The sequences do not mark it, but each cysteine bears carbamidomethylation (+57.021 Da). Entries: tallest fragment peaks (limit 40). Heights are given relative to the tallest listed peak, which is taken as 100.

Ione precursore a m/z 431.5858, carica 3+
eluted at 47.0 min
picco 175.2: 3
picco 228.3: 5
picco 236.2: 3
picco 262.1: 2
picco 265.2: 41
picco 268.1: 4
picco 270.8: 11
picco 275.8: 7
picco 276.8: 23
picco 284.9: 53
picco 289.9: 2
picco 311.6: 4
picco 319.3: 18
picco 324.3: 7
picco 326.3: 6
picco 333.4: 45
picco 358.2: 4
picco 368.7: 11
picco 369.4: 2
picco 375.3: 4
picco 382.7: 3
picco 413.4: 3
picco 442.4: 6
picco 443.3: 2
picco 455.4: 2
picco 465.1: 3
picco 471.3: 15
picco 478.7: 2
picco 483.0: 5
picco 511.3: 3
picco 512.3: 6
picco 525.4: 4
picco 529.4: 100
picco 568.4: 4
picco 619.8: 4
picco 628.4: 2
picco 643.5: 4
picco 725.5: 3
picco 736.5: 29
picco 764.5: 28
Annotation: y5 529.4 | b6^2 284.9 | b7^2 333.4 | y5^2 265.2 | a8 736.5 | b8 764.5 | b5 471.3 | y5-NH3 512.3 | b6 568.4 | y3 375.3 | b4 358.2 | y7 725.5 | b5^2 236.2 | y1 175.2 | b8^2 382.7 | y5-H2O 511.3 | y6 628.4 | y2 262.1
Leading candidate: SGGRIPPVPGLSR, 99%
PTMs: none | Calculated mass: 1291.7361 Da | Matched intensity: 72% | Bonds covered: 8 of 12 | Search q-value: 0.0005 | Source protein: Reticulon (RTN3, A0ABM5F440) | Protein positions: 228-240 | Species: Pogona vitticeps | Measured neutral mass: 1291.736 Da | Order not shown by the fragments: S1-R4, P9-G10

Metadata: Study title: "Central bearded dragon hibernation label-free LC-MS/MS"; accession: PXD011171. Species sampled: Pogona vitticeps. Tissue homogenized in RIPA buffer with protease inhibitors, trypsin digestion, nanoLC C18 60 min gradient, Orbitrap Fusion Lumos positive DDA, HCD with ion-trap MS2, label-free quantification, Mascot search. The protease used was trypsin. Instrument of acquisition: Orbitrap Fusion Lumos. The fragment scans are low resolution (about ±0.5 m/z).